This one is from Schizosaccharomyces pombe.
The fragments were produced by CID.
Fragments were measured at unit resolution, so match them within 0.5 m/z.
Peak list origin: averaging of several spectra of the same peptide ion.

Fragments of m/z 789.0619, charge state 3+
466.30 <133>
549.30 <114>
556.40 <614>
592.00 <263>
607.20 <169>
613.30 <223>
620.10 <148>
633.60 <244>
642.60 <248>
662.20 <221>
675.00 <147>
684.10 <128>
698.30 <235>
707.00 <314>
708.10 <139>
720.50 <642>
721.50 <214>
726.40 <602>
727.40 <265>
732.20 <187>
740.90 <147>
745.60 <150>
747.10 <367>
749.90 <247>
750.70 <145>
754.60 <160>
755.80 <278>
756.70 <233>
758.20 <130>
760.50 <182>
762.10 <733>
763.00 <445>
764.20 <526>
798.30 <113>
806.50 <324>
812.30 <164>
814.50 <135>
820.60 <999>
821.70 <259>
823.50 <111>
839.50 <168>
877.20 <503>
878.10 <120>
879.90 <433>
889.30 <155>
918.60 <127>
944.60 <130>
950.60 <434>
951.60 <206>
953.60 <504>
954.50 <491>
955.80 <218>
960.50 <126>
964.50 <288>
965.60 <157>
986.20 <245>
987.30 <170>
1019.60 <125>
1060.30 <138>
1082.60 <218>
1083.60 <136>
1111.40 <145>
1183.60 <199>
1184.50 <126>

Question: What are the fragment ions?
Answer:
y_4	466.30
y_5	613.30
y_6	726.40
y_7	839.50
y_8	953.60
y_9	1082.60
y_10	1183.60
y_14^2+	823.50
y_15^2+	879.90
y_16^2+	944.60
b_6	720.50
b_8	964.50
b_9^2+	556.40
b_10^2+	592.00
b_11^2+	642.60
b_13^2+	764.20
b_14^2+	820.60
b_15^2+	877.20
b_16^2+	950.60
b_17^2+	986.20
b_12^2+ or b_18^3+	707.00
b_6 iso1	721.50
y_6 iso1	727.40
b_8 iso1	965.60
y_9 iso1	1083.60
y_10 iso1	1184.50

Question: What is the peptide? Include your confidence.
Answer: HIRAELPFM[Oxidation]ATENIIM[Oxidation]AM[Oxidation]TK
Confidence: 99%